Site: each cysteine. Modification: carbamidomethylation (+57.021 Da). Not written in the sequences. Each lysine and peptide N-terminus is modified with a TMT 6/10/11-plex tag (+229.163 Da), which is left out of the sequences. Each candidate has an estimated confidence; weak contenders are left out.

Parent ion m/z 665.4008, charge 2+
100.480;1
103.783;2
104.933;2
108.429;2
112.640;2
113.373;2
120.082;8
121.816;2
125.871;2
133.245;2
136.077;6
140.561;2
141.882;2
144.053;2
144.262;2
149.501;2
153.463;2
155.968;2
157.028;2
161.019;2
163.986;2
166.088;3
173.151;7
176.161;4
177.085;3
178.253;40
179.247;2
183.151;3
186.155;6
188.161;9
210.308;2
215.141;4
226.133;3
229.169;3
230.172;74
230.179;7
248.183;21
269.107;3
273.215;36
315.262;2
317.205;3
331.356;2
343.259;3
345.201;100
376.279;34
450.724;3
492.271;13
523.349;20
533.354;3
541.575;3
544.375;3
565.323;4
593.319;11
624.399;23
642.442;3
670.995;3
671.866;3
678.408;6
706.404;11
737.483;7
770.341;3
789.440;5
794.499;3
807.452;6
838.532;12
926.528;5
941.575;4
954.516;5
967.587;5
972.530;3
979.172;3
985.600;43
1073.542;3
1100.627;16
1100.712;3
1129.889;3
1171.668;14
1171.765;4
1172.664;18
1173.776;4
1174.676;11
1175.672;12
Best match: N[Deamidated]FTLTFK (99%)
PTMs: deamidation on N1 | Chemical formula: C58[13C]8H102N10[15N]2O16 | Calculated monoisotopic mass: 1328.7746 Da | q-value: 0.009 | Order not shown by the fragments: none
Matched peaks: 120.082 [imm(F)] | 215.141 [TL internal] | 230.172 [intact tag] | 317.205 [a1+] | 345.201 [b1+] | 376.279 [y1+] | 492.271 [b2+] | 523.349 [y2+] | 565.323 [a3+] | 593.319 [b3+] | 624.399 [y3+] | 678.408 [a4+] | 706.404 [b4+] | 737.483 [y4+] | 789.440 [b5-H2O+] | 807.452 [b5+] | 838.532 [y5+] | 926.528 [a6+] | 954.516 [b6+] | 967.587 [y6-H2O+] | 985.600 [y6+]

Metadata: The sample was taken from Desulfitobacterium hafniense DCB-2. Sample conditions: strain: DCB-2; material: cells; extract: OFF-Gel peptide fraction; fraction: 06. The enzyme used for digestion was trypsin. Fragment spectra were generated by HCD and measured on Orbitrap Fusion Lumos.